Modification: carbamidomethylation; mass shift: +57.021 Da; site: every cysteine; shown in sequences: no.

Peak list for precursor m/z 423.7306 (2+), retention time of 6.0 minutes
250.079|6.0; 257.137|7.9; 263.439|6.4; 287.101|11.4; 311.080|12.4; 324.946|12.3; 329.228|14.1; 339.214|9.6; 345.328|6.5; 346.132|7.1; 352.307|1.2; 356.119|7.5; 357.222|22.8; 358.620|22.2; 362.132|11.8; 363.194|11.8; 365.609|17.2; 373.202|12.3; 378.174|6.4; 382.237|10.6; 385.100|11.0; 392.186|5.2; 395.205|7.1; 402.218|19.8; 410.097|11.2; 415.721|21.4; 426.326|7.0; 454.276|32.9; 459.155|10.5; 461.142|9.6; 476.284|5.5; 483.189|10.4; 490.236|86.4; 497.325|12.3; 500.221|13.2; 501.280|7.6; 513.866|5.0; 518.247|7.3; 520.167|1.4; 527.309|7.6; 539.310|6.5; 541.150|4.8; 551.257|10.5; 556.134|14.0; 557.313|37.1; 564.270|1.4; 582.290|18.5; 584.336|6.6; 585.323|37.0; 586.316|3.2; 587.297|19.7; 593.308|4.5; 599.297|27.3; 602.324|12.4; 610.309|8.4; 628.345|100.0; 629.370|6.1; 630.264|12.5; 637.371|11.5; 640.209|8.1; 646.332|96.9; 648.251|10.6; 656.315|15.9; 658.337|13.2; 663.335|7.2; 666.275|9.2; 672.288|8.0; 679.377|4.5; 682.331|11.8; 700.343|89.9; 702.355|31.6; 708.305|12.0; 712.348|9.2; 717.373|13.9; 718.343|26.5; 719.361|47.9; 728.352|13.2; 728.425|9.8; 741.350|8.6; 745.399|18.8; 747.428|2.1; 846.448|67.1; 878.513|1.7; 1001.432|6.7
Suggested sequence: TVRPMDK (0.99)
Modified residues: none
Backbone bonds with an ion: 6 of 6
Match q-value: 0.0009
Order not shown by the fragments: none
Annotation:
mz,ion
646.332,y5
700.343,b6
490.236,y4
846.448,parent
585.323,b5
454.276,b4
357.222,b3
745.399,y6
329.228,a3
373.202,y6^2
682.331,b6-H2O
339.214,b3-H2O

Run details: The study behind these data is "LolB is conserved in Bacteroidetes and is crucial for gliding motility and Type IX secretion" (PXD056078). The sample was prepared from Flavobacterium johnsoniae. Proteins were cut into peptides with trypsin. The peptides were measured on timsTOF Pro.